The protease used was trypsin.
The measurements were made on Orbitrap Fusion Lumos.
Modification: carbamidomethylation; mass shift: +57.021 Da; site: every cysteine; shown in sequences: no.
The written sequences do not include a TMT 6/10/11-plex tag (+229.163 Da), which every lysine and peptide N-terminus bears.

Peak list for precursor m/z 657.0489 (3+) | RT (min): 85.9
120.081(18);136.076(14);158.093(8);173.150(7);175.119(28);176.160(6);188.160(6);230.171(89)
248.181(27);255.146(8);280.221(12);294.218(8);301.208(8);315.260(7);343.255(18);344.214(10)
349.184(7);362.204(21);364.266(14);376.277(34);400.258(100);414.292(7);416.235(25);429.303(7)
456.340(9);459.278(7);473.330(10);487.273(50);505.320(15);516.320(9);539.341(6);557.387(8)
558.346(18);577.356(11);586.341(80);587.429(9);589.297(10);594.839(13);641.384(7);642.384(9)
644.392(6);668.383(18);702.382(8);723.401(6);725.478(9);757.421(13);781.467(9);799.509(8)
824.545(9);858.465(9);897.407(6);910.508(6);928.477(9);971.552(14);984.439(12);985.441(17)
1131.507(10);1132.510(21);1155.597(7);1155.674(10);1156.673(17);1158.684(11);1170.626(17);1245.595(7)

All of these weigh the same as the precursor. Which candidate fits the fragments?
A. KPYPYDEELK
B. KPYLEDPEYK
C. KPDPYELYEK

Candidate C. The b and y ion matches total 3 for A, 5 for B and 11 for C.

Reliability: 0.99
Peak assignments: imm. Y (136.076), tag ion (230.171), b1++ (294.218), y1+ (376.277), b3++ (400.258), y2+ (505.320), b1+ (587.429), b6++ (594.839), y3+ (668.383), y4+ (781.467), b3+ (799.509), y5+ (910.508), y7+ (1170.626)
Probably co-isolated: LITPAVVSER [z=2] - y1+ (175.119), b2+ (456.340), b3+ (557.387), b5+ (725.478), y7+ (757.421), b6+ (824.545), y8+ (858.465), y9+ (971.552)